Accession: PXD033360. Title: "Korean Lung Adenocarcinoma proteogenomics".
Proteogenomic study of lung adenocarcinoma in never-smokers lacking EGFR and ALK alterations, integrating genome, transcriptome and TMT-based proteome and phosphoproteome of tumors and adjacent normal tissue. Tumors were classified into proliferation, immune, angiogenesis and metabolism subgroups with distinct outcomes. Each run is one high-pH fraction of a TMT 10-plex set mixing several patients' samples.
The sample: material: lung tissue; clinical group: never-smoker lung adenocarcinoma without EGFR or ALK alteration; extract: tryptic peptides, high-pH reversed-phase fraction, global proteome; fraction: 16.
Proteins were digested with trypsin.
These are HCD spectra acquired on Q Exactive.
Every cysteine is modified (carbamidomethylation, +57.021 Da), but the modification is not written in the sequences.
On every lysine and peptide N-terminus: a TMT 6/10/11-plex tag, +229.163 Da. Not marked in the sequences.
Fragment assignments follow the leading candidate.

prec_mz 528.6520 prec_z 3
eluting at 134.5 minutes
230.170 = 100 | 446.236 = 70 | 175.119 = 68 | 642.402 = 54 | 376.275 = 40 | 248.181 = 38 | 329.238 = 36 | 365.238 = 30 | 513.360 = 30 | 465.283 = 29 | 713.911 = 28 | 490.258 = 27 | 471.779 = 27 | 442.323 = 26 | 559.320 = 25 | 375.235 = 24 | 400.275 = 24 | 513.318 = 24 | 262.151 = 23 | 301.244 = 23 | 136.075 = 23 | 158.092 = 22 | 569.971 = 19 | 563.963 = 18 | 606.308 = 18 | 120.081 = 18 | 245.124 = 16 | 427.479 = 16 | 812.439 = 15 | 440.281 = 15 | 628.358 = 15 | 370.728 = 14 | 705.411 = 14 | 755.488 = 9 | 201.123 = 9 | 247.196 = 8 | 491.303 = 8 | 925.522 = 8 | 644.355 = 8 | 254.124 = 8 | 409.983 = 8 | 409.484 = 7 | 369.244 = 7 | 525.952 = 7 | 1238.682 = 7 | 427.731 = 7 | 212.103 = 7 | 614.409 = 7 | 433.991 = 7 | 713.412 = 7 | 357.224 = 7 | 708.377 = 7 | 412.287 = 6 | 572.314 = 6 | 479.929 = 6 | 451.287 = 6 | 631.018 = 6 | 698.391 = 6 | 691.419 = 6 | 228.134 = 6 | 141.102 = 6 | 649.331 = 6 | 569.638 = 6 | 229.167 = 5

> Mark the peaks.
y1 +R = 175.119; y2 +S = 262.151; y4 +PS = 446.236; y5 +I = 559.320; y8^2+ +LNR = 471.779; y11^2+ +LAE = 628.358; b1 +V = 329.238; b2 +L = 442.323; b3 +A = 513.360; b4 +E = 642.402; b5 +L = 755.488; b7^2+ +NR = 513.318; y1-NH3 = 158.092; y2-NH3 = 245.124; y6-NH3 = 698.391; y7-NH3 = 812.439; y8-NH3 = 925.522; y11-NH3 = 1238.682; a1 = 301.244; a4 = 614.409; internal-LN = 228.134; intact tag = 230.170

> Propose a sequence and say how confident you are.
VLAELNRIPSSR (confident)

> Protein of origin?
Ribosomal oxygenase 1 (RIOX1, Q9H6W3), residues 188 to 199.